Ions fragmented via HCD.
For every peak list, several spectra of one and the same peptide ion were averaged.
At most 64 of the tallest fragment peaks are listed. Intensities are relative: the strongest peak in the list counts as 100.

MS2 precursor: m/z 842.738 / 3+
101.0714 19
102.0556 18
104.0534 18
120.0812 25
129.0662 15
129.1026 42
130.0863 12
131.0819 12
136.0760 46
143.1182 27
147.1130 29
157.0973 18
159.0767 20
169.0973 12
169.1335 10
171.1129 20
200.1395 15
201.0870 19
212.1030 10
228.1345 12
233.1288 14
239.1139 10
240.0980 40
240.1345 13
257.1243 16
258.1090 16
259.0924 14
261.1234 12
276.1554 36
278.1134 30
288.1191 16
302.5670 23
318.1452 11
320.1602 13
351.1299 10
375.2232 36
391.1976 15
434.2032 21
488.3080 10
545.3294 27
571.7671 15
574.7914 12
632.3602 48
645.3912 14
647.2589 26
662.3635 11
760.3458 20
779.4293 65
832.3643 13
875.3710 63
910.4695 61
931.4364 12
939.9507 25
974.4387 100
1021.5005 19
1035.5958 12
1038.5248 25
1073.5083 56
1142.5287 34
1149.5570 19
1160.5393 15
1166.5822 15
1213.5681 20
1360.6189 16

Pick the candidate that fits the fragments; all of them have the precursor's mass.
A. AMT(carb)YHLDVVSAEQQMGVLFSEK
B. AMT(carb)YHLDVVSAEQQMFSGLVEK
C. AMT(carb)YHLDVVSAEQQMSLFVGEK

Answer: B (AMT(carb)YHLDVVSAEQQMFSGLVEK).

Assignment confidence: 99%
Peak assignments: 101.07 imm. Q, 102.06 imm. E, 104.05 imm. M, 120.08 imm. F, 129.10 y1-H2O+, 130.09 y1-NH3+, 131.08 internal SA-CO, 136.08 imm. Y, 143.12 internal GL-CO, 147.11 y1+, 159.08 internal SA, 171.11 internal GL, 201.09 internal AE, 240.10 internal EQ-H2O, 257.12 internal QQ, 258.11 internal EQ, 276.16 y2+, 288.12 internal SAE, 375.22 y3+, 488.31 y4+, 545.33 y5+, 571.77 b10-H2O++, 574.79 y10-H2O++, 632.36 y6+, 647.26 b5+, 760.35 b6+, 779.43 y7+, 875.37 b7+, 910.47 y8+, 974.44 b8+, 1021.50 y9-NH3+, 1038.52 y9+, 1073.51 b9+, 1142.53 b10-H2O+, 1149.56 y10-NH3+, 1160.54 b10+, 1166.58 y10+, 1213.57 b11-H2O+, 1360.62 b12+